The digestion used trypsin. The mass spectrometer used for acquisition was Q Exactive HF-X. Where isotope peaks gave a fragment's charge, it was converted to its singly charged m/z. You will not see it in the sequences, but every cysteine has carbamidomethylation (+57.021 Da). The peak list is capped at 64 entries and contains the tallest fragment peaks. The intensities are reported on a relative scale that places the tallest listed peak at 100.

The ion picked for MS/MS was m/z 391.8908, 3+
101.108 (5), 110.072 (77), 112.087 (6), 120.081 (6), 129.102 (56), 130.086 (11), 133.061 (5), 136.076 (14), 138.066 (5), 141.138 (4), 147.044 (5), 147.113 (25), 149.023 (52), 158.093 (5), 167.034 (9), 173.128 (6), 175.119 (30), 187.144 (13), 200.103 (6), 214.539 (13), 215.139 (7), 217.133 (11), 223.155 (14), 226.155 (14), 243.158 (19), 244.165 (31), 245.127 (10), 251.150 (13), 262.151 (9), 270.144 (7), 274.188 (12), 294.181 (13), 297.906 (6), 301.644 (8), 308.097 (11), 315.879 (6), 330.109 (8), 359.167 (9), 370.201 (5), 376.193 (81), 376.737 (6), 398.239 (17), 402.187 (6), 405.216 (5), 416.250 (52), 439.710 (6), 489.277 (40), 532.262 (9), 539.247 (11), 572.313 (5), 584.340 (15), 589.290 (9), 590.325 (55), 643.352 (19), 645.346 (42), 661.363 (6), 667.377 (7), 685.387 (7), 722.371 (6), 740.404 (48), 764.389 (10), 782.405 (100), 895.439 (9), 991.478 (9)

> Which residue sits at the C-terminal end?
R, that is, arginine.

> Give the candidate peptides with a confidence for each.
KLSSPATLNSR
Probability correct: 0.99

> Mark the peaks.
y1 = 175.119; y2 = 262.151; y3 = 376.193; y4 = 489.277; y5 = 590.325; y6 = 661.363; b4 = 416.250; b6 = 584.340; b7 = 685.387; y1-NH3 = 158.093; y2-NH3 = 245.127; y3-NH3 = 359.167; y5-H2O = 572.313; y6-H2O = 643.352; y7-H2O = 740.404; b4-H2O = 398.239; b7-H2O = 667.377; a1 = 101.108; int. PAT = 270.144; imm. R-NH3 = 112.087

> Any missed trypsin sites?
1 missed, following K1.

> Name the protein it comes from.
Trypsin (P00761, Sus scrofa), residues 97 to 107.

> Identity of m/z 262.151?
The peak at m/z 262.151 is the ion y2, which here means the last 2 residues (SR), charge 1+.

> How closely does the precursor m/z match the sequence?
Taking 391.8911 as the calculated m/z, the error equals -0.7 ppm.